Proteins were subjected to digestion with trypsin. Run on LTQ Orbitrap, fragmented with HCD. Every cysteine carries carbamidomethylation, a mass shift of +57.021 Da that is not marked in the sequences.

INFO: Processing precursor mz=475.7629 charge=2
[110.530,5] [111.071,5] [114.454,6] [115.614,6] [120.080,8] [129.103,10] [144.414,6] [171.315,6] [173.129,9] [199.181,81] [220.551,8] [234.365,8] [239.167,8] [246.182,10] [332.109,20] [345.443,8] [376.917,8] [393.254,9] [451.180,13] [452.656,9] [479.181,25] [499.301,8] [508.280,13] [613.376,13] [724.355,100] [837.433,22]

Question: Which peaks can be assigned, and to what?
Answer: 246.182 is y2 +VK; 393.254 is y3 +F; 508.280 is y4 +D; 724.355 is y6 +TD; 837.433 is y7 +I; 129.103 is y1-H2O; 199.181 is a2; 332.109 is int. TDD; 479.181 is int. TDDF; 120.080 is immonium F

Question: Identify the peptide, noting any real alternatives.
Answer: LITDDFVK
How sure: 99%

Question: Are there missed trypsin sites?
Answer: None present.

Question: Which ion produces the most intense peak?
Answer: m/z 724.355 is y6: the last 6 residues (TDDFVK), charge 1+.

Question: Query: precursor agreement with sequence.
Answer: Error in ppm: -0.8 (calculated m/z 475.7633).

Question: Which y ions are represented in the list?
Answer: y2, y3, y4, y6 and y7.